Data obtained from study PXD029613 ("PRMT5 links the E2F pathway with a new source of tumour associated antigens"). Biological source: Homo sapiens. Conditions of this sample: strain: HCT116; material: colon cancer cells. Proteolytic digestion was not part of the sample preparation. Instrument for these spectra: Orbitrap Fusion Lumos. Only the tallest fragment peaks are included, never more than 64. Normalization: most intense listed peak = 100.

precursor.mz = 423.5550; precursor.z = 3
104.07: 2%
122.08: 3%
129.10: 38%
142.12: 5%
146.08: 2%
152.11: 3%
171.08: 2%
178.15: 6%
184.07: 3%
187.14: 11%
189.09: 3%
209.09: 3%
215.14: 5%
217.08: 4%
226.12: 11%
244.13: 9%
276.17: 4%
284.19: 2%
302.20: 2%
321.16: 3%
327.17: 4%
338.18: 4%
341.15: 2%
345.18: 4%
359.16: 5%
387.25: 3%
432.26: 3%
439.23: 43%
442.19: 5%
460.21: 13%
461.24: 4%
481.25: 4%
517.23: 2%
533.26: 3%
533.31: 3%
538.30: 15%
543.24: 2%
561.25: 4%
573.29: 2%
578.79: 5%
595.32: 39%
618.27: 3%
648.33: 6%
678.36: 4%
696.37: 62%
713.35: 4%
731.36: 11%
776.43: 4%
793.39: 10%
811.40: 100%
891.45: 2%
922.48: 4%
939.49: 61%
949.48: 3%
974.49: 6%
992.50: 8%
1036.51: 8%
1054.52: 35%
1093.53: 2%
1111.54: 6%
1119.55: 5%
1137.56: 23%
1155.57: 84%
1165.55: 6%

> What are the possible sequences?
LTDKDTGVTRY (0.99)

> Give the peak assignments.
811.40 y7; 1155.57 y10; 696.37 y6; 939.49 y8; 439.23 y3; 595.32 y5; 1054.52 y9; 1137.56 y10-H2O; 538.30 y4; 460.21 int(TDKD); 731.36 b7; 187.14 a2; 793.39 y7-H2O; 244.13 int(DK); 1036.51 y9-H2O; 359.16 int(DKD); 215.14 b2; 217.08 int(TD); 338.18 y2; 327.17 int(TDK-H2O); 678.36 y6-H2O; 713.35 b7-H2O; 461.24 y8-H2O++; 345.18 int(TDK); 189.09 int(TD-CO); 321.16 y2-NH3; 573.29 b5

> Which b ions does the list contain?
b2, b5 and b7.

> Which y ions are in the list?
y2, y3, y4, y5, y6, y7, y8, y9 and y10.

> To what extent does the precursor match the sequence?
The deviation from the calculated m/z of 423.5542 is +1.8 ppm.